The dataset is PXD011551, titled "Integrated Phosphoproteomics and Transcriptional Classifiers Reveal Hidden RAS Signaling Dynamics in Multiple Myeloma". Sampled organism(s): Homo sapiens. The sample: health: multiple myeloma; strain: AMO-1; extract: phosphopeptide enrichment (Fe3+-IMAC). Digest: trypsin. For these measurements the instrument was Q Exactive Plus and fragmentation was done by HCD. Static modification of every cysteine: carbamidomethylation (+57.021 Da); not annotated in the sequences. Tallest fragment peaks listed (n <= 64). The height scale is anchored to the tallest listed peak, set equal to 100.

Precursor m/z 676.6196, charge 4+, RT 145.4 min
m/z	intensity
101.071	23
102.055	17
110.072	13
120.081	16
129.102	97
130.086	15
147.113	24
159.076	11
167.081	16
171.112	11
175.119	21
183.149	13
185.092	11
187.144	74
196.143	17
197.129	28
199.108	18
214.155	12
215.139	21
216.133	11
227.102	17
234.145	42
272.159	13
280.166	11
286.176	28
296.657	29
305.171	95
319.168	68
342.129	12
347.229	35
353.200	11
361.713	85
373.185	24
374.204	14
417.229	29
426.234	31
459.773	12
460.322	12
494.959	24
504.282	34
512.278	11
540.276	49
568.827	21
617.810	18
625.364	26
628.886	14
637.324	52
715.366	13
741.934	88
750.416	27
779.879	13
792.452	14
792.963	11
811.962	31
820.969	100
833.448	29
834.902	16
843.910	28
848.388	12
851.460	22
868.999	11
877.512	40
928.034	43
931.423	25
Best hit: KASSPS(ph)PLTIGTPESQRKPSIILSK picked at isotope +1 [very likely, 90%] / KASS(ph)PSPLTIGTPESQRKPSIILSK picked at isotope +1 [long shot, 5%]
Formula: C115H201N32O40P
Theoretical neutral mass: 2701.4415 Da
Backbone bonds with an ion: 10 of 24
Protein match: mRNA-decapping enzyme 1A (DCP1A, Q9NPI6)
Residues: 520-544
Species: Homo sapiens
Order not fixed by the main ion series: K1-S4, P5-L8, P13-E14, S15-I22
Peaks accounted for (top candidate): 147.113 y1 +K | 234.145 y2 +S | 347.229 y3 +L | 628.886 y11^2 | 741.934 y13^2 +PE | 494.959 y13^3 | 792.452 y14^2 +T | 820.969 y15^2 +G | 877.512 y16^2 +I | 928.034 y17^2 +T | 374.204 b4 | 848.388 b8 | 129.102 y1-18 | 130.086 y1-17 | 216.133 y2-18 | 811.962 y15-18^2 | 868.999 y16-17^2 | 540.276 b6-98 | 637.324 b7-98 | 319.168 b7-98^2 | 750.416 b8-98 | 851.460 b9-98 | 931.423 b9-18 | 426.234 b9-98^2 | 159.076 internal AS | 167.081 internal SP-18 | 171.112 internal IG | 185.092 internal SP | 187.144 internal LT-28 | 197.129 internal LT-18 | 199.108 internal TP | 215.139 internal LT | 227.102 internal PE | 272.159 internal TIG | 101.071 imm(Q) | 102.055 imm(E)